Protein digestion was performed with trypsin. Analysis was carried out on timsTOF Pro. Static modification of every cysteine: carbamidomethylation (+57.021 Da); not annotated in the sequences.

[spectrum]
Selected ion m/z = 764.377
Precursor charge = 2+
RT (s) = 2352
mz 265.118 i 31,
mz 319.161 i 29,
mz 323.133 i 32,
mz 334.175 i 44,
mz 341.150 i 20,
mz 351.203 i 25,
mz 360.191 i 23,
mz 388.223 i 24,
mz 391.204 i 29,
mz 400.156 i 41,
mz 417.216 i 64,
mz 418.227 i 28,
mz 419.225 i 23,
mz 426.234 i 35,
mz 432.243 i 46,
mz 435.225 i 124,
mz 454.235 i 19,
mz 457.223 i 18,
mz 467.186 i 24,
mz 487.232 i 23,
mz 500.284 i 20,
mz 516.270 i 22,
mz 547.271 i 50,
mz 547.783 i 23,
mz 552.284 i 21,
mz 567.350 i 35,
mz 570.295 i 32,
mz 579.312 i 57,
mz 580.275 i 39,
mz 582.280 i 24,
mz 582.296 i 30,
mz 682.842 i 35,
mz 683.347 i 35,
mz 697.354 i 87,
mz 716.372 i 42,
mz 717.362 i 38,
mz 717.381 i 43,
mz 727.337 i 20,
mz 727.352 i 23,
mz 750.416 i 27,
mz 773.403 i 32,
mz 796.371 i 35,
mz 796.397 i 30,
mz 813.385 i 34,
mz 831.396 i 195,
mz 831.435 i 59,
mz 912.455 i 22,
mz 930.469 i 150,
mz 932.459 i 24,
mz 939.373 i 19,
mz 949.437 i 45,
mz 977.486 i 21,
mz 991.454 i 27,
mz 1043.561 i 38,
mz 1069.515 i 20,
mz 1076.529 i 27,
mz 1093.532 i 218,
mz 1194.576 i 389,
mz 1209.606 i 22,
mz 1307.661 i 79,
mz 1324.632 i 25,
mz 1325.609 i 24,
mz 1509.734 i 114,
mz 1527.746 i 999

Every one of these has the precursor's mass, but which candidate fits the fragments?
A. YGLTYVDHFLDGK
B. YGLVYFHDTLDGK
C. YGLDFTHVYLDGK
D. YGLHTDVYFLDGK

It's A: YGLTYVDHFLDGK. b and y ions that find a matching peak: 17 for A, 9 for B, 9 for C and 10 for D.

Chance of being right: 99%
Matched peaks:
| m/z | ion |
|---|---|
| 265.12 | int. TY |
| 319.16 | y3 |
| 334.18 | b3 |
| 417.22 | b4-18 |
| 432.24 | y4 |
| 435.23 | b4 |
| 457.22 | y8-17(2+) |
| 547.27 | y9(2+) |
| 579.31 | y5 |
| 580.28 | b5-18 |
| 682.84 | y12(2+) |
| 683.35 | y12(2+) 13C |
| 697.35 | b6 |
| 716.37 | y6 |
| 813.39 | y7-18 |
| 831.40 | y7 |
| 912.46 | y8-18 |
| 930.47 | y8 |
| 949.44 | b8 |
| 1093.53 | y9 |
| 1194.58 | y10 |
| 1209.61 | b10 |
| 1307.66 | y11 |
| 1324.63 | b11 |
| 1527.75 | p |